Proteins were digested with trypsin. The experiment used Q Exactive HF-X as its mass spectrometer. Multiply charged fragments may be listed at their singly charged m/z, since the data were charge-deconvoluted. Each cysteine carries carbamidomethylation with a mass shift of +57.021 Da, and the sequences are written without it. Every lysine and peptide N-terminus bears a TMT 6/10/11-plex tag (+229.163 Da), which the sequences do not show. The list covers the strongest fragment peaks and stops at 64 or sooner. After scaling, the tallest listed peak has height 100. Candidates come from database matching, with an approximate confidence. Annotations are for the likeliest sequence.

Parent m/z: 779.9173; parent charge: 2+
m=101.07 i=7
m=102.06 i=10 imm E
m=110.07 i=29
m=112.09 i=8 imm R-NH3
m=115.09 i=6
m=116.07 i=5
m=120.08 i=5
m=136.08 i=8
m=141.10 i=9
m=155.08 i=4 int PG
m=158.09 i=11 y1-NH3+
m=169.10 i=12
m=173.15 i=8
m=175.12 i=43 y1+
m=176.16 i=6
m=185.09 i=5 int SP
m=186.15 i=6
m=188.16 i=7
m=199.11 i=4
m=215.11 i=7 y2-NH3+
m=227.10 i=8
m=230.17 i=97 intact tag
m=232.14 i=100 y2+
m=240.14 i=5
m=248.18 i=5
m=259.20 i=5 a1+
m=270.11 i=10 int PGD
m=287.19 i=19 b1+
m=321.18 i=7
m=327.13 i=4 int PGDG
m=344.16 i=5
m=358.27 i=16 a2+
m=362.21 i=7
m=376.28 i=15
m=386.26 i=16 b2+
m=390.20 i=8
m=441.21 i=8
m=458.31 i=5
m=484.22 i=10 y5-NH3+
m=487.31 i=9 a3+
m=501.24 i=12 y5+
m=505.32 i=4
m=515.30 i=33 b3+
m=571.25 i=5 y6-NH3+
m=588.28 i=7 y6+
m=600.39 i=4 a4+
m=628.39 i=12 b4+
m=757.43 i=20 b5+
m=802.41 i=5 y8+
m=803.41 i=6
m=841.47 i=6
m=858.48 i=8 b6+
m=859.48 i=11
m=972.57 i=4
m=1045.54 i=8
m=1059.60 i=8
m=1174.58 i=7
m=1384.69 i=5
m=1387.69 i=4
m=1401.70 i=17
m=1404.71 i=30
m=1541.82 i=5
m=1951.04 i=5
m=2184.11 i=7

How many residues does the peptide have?
It contains 13 residues.

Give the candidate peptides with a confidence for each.
GVEIETISPGDGR
Assignment confidence: 0.99